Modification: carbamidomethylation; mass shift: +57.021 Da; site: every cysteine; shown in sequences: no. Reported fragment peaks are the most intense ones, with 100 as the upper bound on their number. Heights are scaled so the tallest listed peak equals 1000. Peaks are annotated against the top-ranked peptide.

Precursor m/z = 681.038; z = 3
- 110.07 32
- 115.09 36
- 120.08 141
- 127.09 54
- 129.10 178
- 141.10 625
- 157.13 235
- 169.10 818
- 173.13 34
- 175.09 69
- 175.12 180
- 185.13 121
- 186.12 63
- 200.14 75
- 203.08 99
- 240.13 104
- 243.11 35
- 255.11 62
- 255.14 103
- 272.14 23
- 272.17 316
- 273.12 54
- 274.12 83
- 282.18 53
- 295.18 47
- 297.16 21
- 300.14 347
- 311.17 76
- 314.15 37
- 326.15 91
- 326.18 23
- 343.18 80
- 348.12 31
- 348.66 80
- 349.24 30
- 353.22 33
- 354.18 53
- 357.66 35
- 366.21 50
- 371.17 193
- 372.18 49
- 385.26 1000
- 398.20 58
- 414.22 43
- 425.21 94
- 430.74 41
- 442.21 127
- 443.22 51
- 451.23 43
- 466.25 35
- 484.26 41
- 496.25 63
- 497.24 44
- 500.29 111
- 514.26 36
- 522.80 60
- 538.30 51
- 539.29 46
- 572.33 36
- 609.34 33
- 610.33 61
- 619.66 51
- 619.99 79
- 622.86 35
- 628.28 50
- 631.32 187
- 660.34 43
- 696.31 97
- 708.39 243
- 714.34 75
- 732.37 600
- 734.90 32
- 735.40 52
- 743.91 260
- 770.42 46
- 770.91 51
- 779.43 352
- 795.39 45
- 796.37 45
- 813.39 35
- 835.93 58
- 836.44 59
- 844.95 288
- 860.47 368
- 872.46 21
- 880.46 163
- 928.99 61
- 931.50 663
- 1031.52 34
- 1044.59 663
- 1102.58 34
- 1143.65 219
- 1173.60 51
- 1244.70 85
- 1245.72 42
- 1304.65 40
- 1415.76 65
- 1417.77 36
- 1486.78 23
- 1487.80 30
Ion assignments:
internal AP-CO	141.10
a2	157.13
internal AP	169.10
internal AM-CO	175.09
b2	185.13
internal AK	200.14
internal AM	203.08
internal APA	240.13
internal AGN	243.11
internal GNT	273.12
internal AMA	274.12
b3	282.18
internal PAM	300.14
b4	353.22
internal APAM	371.17
internal GNTV	372.18
y8 2+	430.74
y9 2+	466.25
b5	484.26
y10 2+	522.80
y11 2+	572.33
y19 3+	619.66
y19 3+ isotope	619.99
y12 2+	622.86
y14 2+	708.39
y7	732.37
y15-H2O 2+	734.90
y15-NH3 2+	735.40
y15 2+	743.91
y16-H2O 2+	770.42
y16-NH3 2+	770.91
y16 2+	779.43
y17-H2O 2+	835.93
y17-NH3 2+	836.44
y17 2+	844.95
y8	860.47
y18 2+	880.46
y19 2+	928.99
y9	931.50
y10	1044.59
y11	1143.65
y12	1244.70
y14	1415.76
y15	1486.78
y15 isotope	1487.80
Call: IAPAMAAGNTVIAKPSELTSV (99%)
Formula: C89H153N23O29S
Monoisotopic mass: 2040.0925 Da
Bonds covered: 12 of 20
Measured neutral mass: 2040.092 Da

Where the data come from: This sample is of Homo sapiens origin. Fragmentation by HCD.